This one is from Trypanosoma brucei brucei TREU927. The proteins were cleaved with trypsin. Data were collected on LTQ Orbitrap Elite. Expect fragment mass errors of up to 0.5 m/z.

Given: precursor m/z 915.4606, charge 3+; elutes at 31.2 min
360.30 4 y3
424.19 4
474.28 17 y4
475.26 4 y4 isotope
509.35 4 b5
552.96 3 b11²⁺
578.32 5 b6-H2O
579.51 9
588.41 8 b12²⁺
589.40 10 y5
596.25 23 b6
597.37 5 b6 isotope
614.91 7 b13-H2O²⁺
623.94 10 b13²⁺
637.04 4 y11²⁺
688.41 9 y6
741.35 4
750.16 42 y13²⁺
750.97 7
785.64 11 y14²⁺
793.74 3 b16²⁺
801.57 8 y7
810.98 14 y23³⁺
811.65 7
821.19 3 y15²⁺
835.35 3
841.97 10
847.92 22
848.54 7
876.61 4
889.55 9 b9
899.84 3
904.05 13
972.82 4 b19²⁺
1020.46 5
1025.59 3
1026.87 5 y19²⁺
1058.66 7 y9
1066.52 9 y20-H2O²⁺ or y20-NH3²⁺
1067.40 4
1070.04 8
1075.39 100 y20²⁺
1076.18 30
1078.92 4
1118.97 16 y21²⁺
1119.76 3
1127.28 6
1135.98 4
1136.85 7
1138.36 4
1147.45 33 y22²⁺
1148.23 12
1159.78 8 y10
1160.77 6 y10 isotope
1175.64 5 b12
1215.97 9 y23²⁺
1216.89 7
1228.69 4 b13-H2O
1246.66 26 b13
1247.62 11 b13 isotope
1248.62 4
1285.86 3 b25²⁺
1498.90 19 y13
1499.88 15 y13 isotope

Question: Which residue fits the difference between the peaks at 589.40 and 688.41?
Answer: Observed difference: 99.01. Matching residue: valine (V). Residue mass: 99.07.

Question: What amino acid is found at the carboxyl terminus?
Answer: It is arginine (R).

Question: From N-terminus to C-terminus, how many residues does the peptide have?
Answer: Peptide length = 26 residues.

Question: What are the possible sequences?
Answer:
  GEQHGSPPVSQAAPELTEQLVDNGKR | almost certain, 99%

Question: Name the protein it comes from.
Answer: Treble clef zinc finger domain-containing protein (Tb10.61.3110, Q388L7), residues 132 to 157.